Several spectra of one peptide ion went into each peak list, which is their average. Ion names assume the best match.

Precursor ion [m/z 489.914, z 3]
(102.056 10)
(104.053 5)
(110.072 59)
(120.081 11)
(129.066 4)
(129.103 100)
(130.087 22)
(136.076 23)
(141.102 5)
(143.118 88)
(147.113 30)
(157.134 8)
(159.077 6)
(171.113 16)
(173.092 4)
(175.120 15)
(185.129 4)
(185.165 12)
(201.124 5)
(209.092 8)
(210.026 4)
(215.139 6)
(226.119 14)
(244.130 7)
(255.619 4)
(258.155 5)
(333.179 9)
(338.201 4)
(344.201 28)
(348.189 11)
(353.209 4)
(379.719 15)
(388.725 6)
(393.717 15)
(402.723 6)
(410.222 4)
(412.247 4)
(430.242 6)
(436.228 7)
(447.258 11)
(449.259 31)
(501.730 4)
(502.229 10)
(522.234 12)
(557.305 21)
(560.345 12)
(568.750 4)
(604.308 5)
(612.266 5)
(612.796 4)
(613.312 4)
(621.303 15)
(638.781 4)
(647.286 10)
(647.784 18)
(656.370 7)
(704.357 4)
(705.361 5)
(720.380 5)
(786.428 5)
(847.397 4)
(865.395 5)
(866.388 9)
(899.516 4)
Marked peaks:
  175.120 y1 +R
  522.234 y4 +AEM(ox)
  621.303 y5 +V
  720.380 y6 +V
  612.796 y10++
  244.130 b2 +DK
  258.155 y2-CH4SO
  557.305 y5-CH4SO
  656.370 y6-CH4SO
  226.119 b2-H2O
  102.056 E immonium
  104.053 M immonium
  120.081 F immonium
Peptide call: DKFNDKVVAEM(ox)R
ID confidence: high
Chemical formula: C62H102N18O21S | Calculated monoisotopic mass: 1466.7188 Da | Intensity explained: 16% | Bond coverage: 5 of 11 | Protein match: Arginine N-succinyltransferase (astA, P0AE37) | Location: 153-164 | Taxon: Escherichia coli | Order not shown by the fragments: D1-K2, F3-K6, A9-M11

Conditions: Sample origin: Escherichia coli. The data were collected using HCD fragmentation.